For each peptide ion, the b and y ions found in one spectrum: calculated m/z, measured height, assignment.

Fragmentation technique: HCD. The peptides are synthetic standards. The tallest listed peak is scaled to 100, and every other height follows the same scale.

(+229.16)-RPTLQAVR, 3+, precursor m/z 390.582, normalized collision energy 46
175.119	100	y1
193.639	7	b1^2
274.187	10	y2
292.690	5	b3^2
345.224	13	y3
349.232	7	b4^2
386.271	6	b1
413.261	11	b5^2
473.283	12	y4
586.367	4	y5
687.415	5	y6
784.468	5	y7

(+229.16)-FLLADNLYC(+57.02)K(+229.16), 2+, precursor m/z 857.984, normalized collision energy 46
376.276	13	y1
377.239	100	b1
490.323	51	b2
536.306	15	y2
603.407	20	b3
674.444	6	b4
699.370	7	y3
789.471	18	b5
812.454	2	y4
903.514	7	b6
926.497	2	y5

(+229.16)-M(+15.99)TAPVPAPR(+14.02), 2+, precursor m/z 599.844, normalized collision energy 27
189.135	36	y1
286.187	19	y2
377.206	72	b1
454.277	45	y4
478.253	28	b2
549.290	93	b3
650.398	100	y6
721.436	62	y7
745.412	85	b5
822.483	43	y8
913.501	60	b7

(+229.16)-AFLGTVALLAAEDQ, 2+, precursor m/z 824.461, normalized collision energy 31
147.076	41	y1
262.103	54	y2
301.207	4	b1
391.146	12	y3
448.276	7	b2
462.183	13	y4
533.220	8	y5
561.360	8	b3
618.381	5	b4
719.429	26	b5
818.497	31	b6
889.534	100	b7
1002.619	77	b8
1115.703	35	b9
1186.740	23	b10
1257.777	10	b11
1386.819	5	b12
1501.846	4	b13

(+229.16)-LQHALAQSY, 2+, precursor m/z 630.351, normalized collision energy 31
182.081	15	y1
269.113	11	y2
340.208	100	b4^2
343.254	5	b1
396.750	66	b5^2
397.172	4	y3
432.269	57	b6^2
468.209	3	y4
471.313	17	b2
496.298	35	b7^2
539.814	18	b8^2
608.372	31	b3
679.409	49	b4
792.493	42	b5
863.530	44	b6
991.589	10	b7